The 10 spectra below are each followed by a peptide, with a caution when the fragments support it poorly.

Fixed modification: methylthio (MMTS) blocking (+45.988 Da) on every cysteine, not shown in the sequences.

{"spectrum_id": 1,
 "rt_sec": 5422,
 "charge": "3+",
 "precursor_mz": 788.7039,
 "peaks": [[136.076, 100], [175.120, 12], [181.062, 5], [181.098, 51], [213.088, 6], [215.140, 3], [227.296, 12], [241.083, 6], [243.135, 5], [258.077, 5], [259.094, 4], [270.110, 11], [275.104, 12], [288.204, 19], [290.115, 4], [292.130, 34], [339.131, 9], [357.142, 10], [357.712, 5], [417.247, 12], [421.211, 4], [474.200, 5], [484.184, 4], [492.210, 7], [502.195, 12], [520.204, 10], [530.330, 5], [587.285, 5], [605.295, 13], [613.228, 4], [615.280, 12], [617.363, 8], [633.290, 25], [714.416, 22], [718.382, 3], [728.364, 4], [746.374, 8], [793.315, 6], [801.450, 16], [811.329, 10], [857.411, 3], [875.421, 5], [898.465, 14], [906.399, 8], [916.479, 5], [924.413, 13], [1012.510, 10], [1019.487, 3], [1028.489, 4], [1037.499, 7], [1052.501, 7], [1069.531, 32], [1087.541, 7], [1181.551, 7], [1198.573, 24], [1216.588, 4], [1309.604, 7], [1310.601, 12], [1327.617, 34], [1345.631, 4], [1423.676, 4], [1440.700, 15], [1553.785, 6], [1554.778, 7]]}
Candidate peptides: no reliable match
Neutral mass: 2363.090 Da

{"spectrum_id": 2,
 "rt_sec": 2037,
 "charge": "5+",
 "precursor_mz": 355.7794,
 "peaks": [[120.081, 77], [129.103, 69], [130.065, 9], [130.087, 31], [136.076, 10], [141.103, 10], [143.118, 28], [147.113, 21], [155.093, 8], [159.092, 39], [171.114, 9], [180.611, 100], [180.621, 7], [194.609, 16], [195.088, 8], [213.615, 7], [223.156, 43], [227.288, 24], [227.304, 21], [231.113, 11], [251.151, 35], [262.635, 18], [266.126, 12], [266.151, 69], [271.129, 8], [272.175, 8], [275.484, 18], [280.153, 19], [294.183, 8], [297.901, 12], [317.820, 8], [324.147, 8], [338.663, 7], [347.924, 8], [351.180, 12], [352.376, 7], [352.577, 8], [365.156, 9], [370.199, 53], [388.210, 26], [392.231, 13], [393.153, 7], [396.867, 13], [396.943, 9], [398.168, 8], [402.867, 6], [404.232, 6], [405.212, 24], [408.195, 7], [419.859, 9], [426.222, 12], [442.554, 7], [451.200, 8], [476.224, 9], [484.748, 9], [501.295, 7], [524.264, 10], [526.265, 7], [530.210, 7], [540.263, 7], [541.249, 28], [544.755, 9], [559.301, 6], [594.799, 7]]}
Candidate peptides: {"HIHIWHGSE(-h2o)HHQFK": "65%", "HIHIWHGS(-h2o)EHHQFK": "25%"}
The peaks do not settle the modification site.
Neutral mass: 1773.861 Da
Peaks accounted for under the best match:
- 120.081: Imm-F
- 129.103: y1-H2O
- 130.087: y1-NH3
- 147.113: y1
- 159.092: Imm-W
- 194.609: b3++
- 195.088: HG internal
- 223.156: a2
- 251.151: b2
- 266.126: HQ internal
- 275.484: b6+++
- 280.153: y4++
- 294.183: y2
- 317.820: y8+++
- 324.147: WH internal
- 352.376: prec-NH3^5
- 352.577: prec-NH3^5 isotope
- 370.199: b3-H2O
- 388.210: b3
- 393.153: HGSE(-h2o) internal
- 404.232: y3-H2O
- 405.212: y3-NH3
- 476.224: y8++
- 484.748: b8++
- 501.295: b4
- 540.263: b9++
- 544.755: y9++
- 559.301: y4

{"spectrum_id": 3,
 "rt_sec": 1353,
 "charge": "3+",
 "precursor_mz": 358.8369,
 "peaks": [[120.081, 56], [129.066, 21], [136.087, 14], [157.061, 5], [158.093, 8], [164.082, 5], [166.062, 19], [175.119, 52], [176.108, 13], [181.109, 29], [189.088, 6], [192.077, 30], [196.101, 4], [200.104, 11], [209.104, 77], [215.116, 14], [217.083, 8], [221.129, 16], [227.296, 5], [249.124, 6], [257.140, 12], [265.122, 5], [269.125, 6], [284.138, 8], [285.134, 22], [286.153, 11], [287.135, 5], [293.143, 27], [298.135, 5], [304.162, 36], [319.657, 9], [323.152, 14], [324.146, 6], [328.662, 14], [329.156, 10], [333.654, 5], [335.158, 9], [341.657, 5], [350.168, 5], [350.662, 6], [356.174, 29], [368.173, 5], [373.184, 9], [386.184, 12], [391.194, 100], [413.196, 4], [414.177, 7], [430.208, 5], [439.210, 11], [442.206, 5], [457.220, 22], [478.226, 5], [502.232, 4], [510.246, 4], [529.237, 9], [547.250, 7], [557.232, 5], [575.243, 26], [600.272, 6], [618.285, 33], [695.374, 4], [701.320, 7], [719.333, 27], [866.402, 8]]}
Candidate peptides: no peptide assigned
Neutral mass: 1073.489 Da

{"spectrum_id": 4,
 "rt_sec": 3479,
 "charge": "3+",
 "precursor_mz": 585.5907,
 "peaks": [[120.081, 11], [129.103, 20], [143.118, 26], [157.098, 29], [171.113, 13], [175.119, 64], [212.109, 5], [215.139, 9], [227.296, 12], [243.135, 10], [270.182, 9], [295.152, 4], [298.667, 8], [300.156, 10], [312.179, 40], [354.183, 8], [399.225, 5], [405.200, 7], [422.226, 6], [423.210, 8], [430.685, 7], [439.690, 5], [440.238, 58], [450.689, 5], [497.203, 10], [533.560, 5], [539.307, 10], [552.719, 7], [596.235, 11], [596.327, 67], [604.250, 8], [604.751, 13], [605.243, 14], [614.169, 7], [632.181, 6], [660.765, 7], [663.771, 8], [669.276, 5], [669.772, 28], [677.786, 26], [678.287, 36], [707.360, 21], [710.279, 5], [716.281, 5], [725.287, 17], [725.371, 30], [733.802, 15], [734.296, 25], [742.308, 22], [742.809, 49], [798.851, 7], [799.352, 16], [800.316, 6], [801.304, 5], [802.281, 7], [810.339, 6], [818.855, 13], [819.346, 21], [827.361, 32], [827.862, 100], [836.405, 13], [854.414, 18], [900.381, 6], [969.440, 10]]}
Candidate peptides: {"VGIEFSEDEEGVQHR plus an aluminium ion in place of three protons (+23.958 Da), site not determined": "90%"}
Neutral mass: 1753.750 Da
Peaks accounted for:
- 120.081: Imm-F
- 129.103: a2
- 143.118: GI-CO internal
- 157.098: b2
- 171.113: GI internal
- 175.119: y1
- 212.109: y3-NH3++
- 215.139: IE-CO internal
- 243.135: IE internal
- 270.182: b3
- 295.152: y2-NH3
- 298.667: y5++
- 300.156: GIE internal
- 312.179: y2
- 354.183: y6-H2O++
- 399.225: b4
- 422.226: y3-H2O
- 423.210: y3-NH3
- 440.238: y3
- 533.560: y13+++
- 539.307: y4
- 552.719: y9-H2O++
- 596.235: y10-H2O++
- 596.327: y5
- 605.243: y10++
- 669.772: y11-H2O++
- 707.360: y6-H2O
- 725.371: y6
- 734.296: y12-H2O++
- 819.346: y14-H2O++
- 836.405: y7-H2O
- 854.414: y7
- 969.440: y8

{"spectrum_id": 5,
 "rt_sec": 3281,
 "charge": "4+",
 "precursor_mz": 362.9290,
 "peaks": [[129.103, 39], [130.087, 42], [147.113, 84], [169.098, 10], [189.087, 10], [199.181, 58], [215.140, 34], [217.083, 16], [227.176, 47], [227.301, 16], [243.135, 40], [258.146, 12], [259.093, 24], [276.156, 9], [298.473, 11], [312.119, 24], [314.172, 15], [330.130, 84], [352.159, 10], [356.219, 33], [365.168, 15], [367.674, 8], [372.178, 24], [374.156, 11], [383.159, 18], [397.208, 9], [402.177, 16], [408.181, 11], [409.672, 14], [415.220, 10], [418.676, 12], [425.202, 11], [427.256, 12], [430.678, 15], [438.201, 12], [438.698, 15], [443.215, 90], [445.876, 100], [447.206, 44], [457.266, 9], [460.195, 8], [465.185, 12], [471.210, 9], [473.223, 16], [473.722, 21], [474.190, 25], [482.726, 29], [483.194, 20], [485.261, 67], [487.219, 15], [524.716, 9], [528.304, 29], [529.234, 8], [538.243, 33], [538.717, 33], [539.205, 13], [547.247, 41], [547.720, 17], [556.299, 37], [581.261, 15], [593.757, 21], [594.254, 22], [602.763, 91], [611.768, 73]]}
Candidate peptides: {"IIEEAPAPNISEK with a calcium ion in place of two protons (+37.947 Da) (unlocalised)": "40%"}
Neutral mass: 1447.687 Da
Peaks accounted for:
- 129.103: y1-H2O
- 130.087: y1-NH3
- 147.113: y1
- 169.098: AP internal
- 199.181: a2
- 215.140: IE-CO internal
- 227.176: b2
- 243.135: IE internal
- 259.093: EE internal
- 312.119: EEA-H2O internal
- 330.130: EEA internal
- 356.219: b3
- 372.178: IEE internal
- 438.201: y8-H2O++
- 438.698: y8-NH3++
- 443.215: IEEA internal
- 447.206: y8++
- 457.266: a4
- 473.722: y9-H2O++
- 482.726: y9++
- 485.261: b4
- 528.304: a5
- 538.243: y10-H2O++
- 547.247: y10++
- 556.299: b5
- 602.763: y11-H2O++
- 611.768: y11++

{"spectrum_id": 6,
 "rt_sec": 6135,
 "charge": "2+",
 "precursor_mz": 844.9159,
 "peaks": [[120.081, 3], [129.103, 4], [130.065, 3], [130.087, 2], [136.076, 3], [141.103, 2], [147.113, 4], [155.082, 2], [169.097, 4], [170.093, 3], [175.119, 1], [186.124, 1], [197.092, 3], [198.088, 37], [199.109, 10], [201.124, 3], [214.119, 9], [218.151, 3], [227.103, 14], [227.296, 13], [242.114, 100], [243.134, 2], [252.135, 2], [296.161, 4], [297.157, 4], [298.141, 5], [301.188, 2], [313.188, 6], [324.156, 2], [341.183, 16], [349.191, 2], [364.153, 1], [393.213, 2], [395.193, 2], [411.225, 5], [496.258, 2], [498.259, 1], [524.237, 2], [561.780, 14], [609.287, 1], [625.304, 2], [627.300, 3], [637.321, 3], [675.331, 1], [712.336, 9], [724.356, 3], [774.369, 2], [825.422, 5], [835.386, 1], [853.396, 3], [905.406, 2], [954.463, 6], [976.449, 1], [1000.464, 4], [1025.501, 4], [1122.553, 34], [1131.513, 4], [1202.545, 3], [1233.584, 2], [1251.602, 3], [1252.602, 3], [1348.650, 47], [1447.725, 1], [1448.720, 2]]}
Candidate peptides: {"(+26)-TNVPEPAELSEFMAK": "80%"}
Neutral mass: 1687.817 Da
Peaks accounted for:
- 120.081: Imm-F
- 129.103: y1-H2O
- 130.087: y1-NH3
- 141.103: PA-CO internal
- 147.113: y1
- 169.097: PA internal
- 199.109: PE-CO internal
- 201.124: y2-NH3
- 214.119: a2
- 218.151: y2
- 227.103: PE internal
- 242.114: b2
- 243.134: EL internal
- 298.141: EPA internal
- 313.188: a3
- 324.156: b3-NH3
- 341.183: b3
- 349.191: y3
- 364.153: SEF internal
- 395.193: PEPA internal
- 411.225: PAEL internal
- 496.258: y4
- 498.259: PAELS internal
- 524.237: PEPAE internal
- 561.780: y10++
- 625.304: y5
- 627.300: PAELSE internal
- 637.321: PEPAEL internal
- 712.336: y6
- 825.422: y7
- 954.463: y8
- 1025.501: y9
- 1122.553: y10
- 1233.584: y11-H2O
- 1251.602: y11
- 1252.602: y11 isotope
- 1348.650: y12
- 1447.725: y13
- 1448.720: y13 isotope

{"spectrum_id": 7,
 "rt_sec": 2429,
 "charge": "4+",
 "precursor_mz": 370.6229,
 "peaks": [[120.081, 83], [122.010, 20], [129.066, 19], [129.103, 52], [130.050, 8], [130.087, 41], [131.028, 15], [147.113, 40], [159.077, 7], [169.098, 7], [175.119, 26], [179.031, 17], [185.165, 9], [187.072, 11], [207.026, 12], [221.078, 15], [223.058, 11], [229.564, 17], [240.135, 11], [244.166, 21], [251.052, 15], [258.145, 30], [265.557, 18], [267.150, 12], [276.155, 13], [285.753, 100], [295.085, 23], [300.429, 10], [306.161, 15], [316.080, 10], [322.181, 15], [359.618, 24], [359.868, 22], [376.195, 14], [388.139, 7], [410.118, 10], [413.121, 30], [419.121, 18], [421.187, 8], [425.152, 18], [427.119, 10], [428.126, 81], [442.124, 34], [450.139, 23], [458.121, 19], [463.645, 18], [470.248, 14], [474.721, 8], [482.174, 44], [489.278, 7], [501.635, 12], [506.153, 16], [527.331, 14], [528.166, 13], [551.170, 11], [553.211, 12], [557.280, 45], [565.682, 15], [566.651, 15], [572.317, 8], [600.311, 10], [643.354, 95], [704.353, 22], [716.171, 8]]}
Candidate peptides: {"TCVADESHAGCEK + a calcium ion in place of two protons (+37.947 Da) (site open)": "90%"}
Protein: Albumin (ALB, P02769)
Protein positions: 76-88
Organism: Bos taurus
Neutral mass: 1478.462 Da
Peaks accounted for:
- 129.103: y1-H2O
- 130.087: y1-NH3
- 147.113: y1
- 223.058: a2
- 251.052: b2
- 258.145: y2-H2O
- 276.155: y2
- 425.152: y3
- 482.174: y4
- 528.166: b10++
- 553.211: y5
- 565.682: y10++

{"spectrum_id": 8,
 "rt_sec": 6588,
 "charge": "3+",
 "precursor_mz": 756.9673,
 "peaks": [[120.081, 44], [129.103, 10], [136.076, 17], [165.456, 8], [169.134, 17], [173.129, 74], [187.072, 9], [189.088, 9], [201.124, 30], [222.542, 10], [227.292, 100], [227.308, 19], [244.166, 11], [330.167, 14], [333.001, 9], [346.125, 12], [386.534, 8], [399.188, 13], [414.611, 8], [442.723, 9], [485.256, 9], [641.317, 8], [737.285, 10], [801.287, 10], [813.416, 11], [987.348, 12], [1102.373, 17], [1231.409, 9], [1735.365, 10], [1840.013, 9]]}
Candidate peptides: {"SLSELEMFTEDGENM(ox)DT(ph)PK": "85%"}
Formula: C90H142N21O41PS2
Calculated monoisotopic mass: 2267.8851 Da
Error: -2.2 ppm
Explained intensity: 53%
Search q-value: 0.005
Neutral mass: 2267.880 Da
Peaks accounted for:
- 120.081: Imm-F
- 129.103: y1-H2O
- 173.129: a2
- 187.072: GE internal
- 201.124: b2
- 244.166: y2
- 330.167: LSE internal
- 346.125: TED internal
- 399.188: b4-H2O
- 641.317: b6-H2O
- 737.285: y6-CH4SO
- 801.287: y6
- 987.348: y8
- 1102.373: y9
- 1231.409: y10

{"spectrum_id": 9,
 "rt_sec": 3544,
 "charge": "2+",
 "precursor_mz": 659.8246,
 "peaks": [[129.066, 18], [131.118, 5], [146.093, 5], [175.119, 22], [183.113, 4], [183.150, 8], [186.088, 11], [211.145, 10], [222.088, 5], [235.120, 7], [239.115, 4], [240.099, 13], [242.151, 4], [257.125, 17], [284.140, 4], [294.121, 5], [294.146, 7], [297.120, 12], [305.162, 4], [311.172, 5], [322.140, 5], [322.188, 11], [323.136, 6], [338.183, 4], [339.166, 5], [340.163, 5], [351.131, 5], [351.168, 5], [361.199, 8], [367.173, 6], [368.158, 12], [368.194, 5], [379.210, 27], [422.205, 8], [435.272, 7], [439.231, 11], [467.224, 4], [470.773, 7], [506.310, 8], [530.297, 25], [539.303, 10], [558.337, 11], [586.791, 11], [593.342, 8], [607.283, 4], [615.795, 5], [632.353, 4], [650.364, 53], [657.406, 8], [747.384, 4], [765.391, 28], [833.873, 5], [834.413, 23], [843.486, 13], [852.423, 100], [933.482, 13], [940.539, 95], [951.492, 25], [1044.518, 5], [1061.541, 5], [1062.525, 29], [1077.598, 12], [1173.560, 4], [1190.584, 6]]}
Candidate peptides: {"AGQQ(-nh3)VSDGSALFR": "70%"}
Neutral mass: 1317.635 Da
Peaks accounted for:
- 129.066: b2
- 175.119: y1
- 186.088: GQ internal
- 239.115: b3-H2O
- 240.099: b3-NH3
- 257.125: b3
- 297.120: GQQ(-nh3) internal
- 305.162: y2-NH3
- 322.188: y2
- 339.166: QQ(-nh3)V internal
- 340.163: a4
- 351.131: b4-NH3
- 368.158: b4
- 435.272: y3
- 439.231: a5
- 467.224: b5
- 506.310: y4
- 586.791: y11-H2O++
- 593.342: y5
- 615.795: y12-NH3++
- 632.353: y6-H2O
- 650.364: y6
- 747.384: y7-H2O
- 765.391: y7
- 834.413: y8-H2O
- 852.423: y8
- 933.482: y9-H2O
- 951.492: y9
- 1044.518: y10-H2O
- 1062.525: y10
- 1173.560: y11-NH3
- 1190.584: y11

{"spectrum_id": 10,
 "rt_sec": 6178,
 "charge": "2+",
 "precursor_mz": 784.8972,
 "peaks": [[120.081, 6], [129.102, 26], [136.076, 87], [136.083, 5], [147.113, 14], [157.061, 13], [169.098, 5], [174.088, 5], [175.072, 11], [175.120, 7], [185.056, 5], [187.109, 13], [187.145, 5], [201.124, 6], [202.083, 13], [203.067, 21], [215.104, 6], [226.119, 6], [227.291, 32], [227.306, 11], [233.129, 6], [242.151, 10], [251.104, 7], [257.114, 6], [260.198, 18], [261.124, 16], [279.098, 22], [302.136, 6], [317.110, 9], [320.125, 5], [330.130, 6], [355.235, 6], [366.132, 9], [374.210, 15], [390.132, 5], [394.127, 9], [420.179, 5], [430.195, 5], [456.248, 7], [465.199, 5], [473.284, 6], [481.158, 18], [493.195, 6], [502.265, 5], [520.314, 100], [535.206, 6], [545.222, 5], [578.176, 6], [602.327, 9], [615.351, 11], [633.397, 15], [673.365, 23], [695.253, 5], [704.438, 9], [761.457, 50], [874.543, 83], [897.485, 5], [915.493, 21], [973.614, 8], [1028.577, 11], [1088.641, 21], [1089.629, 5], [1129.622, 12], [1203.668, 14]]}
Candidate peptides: {"SDYDN(deam)VIGALPYLK": "99%"}
Formula: C72H109N15O24
Calculated monoisotopic mass: 1567.7770 Da
Error: +1.8 ppm
Explained intensity: 69%
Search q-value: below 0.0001
Protein: Large ribosomal subunit protein bL35c (RPL35, Q8VZ55)
Protein positions: 126-139
Organism: Arabidopsis thaliana
Neutral mass: 1567.780 Da
Peaks accounted for:
- 129.102: y1-H2O
- 136.076: Imm-Y
- 147.113: y1
- 175.072: a2
- 185.056: b2-H2O
- 187.109: N(deam)V-CO internal
- 203.067: b2
- 215.104: N(deam)V internal
- 233.129: PY-CO internal
- 242.151: IGA internal
- 251.104: DY-CO internal
- 260.198: y2
- 261.124: PY internal
- 279.098: DY internal
- 330.130: DN(deam)V internal
- 355.235: IGAL internal
- 366.132: b3
- 374.210: LPY internal
- 394.127: DYD internal
- 481.158: b4
- 493.195: YDN(deam)V internal
- 520.314: y4
- 578.176: b5-H2O
- 633.397: y5
- 695.253: b6
- 704.438: y6
- 761.457: y7
- 874.543: y8
- 973.614: y9
- 1088.641: y10
- 1203.668: y11

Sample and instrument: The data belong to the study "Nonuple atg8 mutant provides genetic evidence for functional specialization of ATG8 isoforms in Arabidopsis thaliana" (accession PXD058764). The sample was sourced from Arabidopsis thaliana. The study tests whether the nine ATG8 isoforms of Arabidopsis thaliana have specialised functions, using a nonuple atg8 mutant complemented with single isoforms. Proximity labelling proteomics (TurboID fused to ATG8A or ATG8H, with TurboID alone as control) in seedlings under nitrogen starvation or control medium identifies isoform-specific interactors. Sample details: strain: Col-0; material: seedlings, 7-day-old; extract: streptavidin pull-down of biotinylated proteins, on-bead trypsin digest. Digest: trypsin. Fragmentation: HCD; instrument: Orbitrap Exploris 480.